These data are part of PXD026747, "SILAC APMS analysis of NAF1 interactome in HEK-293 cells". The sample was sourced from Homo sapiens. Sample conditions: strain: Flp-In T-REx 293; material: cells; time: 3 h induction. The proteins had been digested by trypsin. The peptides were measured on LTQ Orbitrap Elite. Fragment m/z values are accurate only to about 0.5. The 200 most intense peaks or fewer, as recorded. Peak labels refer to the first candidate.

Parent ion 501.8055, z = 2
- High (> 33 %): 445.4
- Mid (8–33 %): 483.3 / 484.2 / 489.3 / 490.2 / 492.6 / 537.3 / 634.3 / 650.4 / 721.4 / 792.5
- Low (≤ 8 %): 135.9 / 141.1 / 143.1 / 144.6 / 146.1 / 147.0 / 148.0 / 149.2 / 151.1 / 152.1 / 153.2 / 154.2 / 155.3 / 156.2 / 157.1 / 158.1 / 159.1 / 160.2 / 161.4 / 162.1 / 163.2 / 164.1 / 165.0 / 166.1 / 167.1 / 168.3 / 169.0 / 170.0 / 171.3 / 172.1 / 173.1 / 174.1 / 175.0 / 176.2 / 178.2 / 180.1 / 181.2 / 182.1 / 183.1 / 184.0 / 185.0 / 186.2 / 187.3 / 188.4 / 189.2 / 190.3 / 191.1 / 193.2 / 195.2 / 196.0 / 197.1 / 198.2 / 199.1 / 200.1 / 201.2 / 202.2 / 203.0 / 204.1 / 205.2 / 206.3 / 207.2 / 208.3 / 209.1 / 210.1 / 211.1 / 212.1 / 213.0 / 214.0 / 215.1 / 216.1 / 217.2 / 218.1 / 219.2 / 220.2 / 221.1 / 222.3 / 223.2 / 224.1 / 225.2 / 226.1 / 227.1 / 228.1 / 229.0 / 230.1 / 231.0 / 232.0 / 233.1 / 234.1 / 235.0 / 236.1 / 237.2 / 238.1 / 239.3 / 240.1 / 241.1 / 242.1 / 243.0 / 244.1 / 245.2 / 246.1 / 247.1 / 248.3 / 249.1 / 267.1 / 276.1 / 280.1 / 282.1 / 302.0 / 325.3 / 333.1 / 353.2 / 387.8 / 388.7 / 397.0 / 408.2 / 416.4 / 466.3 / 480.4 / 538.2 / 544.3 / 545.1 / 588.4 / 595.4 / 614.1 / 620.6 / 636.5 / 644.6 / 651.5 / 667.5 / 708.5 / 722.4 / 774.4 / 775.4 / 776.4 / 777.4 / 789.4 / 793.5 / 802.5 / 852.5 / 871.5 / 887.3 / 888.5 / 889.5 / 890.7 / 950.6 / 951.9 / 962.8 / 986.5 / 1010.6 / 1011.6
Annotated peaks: y3 +QVR[Label:13C(6)] (408.2), y4 +E (537.3), y5 +L (650.4), y6 +A (721.4), y7 +A (792.5), y8 +P (889.5), y8 2+ (445.4), b2 +LP (211.1), b3 +A (282.1), b4 +A (353.2), b5 +L (466.3), b6 +E (595.4), y7-H2O (774.4), a2 (183.1), precursor-H2O 2+ (492.6), y4 iso1 (538.2), y5 iso1 (651.5), y6 iso1 (722.4), y7 iso1 (793.5), y8 iso1 (890.7)
Candidate: LPAALEQVR[Label:13C(6)]
Confidence: near certain, 99%
Modifications: a heavy SILAC label on R9; Elemental formula: C38[13C]6H77N13O13; Precursor mass error: -0.1 ppm; Explained intensity: 60%; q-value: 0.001; Neutral mass: 1001.596 Da; Residues the ladder does not order: Q7-R9